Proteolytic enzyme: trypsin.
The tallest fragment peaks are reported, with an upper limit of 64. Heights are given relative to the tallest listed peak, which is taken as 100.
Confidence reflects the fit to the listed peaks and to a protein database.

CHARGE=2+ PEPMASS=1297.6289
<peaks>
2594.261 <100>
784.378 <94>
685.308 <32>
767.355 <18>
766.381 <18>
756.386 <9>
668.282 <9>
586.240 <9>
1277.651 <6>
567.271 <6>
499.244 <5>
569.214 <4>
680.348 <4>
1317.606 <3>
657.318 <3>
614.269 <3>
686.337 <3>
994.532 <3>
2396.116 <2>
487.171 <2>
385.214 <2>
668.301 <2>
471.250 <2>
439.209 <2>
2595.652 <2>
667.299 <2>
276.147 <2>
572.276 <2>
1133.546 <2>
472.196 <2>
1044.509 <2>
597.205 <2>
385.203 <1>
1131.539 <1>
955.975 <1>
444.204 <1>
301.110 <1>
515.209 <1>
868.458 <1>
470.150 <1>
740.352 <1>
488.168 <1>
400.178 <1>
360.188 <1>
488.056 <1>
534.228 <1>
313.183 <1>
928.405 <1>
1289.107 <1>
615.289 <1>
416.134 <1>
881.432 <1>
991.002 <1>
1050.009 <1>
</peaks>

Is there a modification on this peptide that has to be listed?
No modification to report.

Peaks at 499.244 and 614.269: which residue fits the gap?
Peak-to-peak difference 115.025; matches aspartate (D), residue mass 115.027.

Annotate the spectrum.
567.27,y4
994.53,y8
1277.65,y10 +PW
991.00,y16²⁺
2396.12,y20
313.18,b3 +VVN
499.24,b5 +GE
614.27,b6 +D
685.31,b7 +A
784.38,b8 +V
881.43,b9 +P
1044.51,b10 +Y
1131.54,b11 +S
1317.61,b12 +W
667.30,b7-H2O
668.28,b7-NH3
766.38,b8-H2O
767.36,b8-NH3
657.32,a7
756.39,a8
1289.11,precursor-NH3²⁺
2594.26,precursor
360.19,int(VPY)
400.18,int(VNGE)

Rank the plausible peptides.
VVNGEDAVPYSWPWQVSLQYEK (confidence 99%)

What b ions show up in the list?
b3, b5, b6, b7, b8, b9, b10, b11 and b12.